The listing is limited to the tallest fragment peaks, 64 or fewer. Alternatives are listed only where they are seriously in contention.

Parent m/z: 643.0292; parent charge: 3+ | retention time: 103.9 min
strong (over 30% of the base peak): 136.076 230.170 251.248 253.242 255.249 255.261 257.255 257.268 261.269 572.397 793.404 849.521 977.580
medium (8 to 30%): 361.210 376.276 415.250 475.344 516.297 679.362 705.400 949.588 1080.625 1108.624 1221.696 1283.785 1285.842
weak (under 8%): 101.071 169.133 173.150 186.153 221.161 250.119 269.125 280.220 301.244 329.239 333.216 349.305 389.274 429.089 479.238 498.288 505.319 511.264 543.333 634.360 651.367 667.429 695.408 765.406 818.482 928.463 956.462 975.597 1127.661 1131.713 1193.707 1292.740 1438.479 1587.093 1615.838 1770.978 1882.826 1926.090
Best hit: [TMT6plex]-GQTYNYQASLPVK[TMT6plex] (prob. 0.99)
Modifications: a TMT 6/10/11-plex tag on the N-terminus and a TMT 6/10/11-plex tag on K13
Chemical formula: C82[13C]8H141N19[15N]2O25
Theoretical neutral mass: 1926.0617 Da
Precursor mass error: +2.1 ppm
Bonds covered: 8 of 12
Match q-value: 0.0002
What each peak is: y1 (376.276), y2 (475.344), y3 (572.397), b2 (415.250), b3 (516.297), b4 (679.362), b5 (793.404), b6 (956.462), b3-H2O (498.288), a4 (651.367), a5 (765.406), immonium Q (101.071), immonium Y (136.076), cleaved tag (230.170)
Further peaks fit a co-eluting peptide: [TMT6plex]-K[TMT6plex]FDQMLAEEK[TMT6plex] (3+), giving y2 (505.319), y3 (634.360), y4 (705.400), y5 (818.482), b3 (849.521), b4 (977.580), b5 (1108.624), b7 (1292.740)

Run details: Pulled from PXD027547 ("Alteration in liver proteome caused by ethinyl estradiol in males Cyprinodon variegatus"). The origin of the sample is Cyprinodon variegatus. Experimental condition: run type: fraction series; material: liver; sex: male; TMT mix: 5 ethinyl estradiol 100 ng/L pools and 5 solvent control (DMSO) pools; time: 7 days exposure. Cleavage enzyme: trypsin. Mass spectrometer used: LTQ Orbitrap Elite.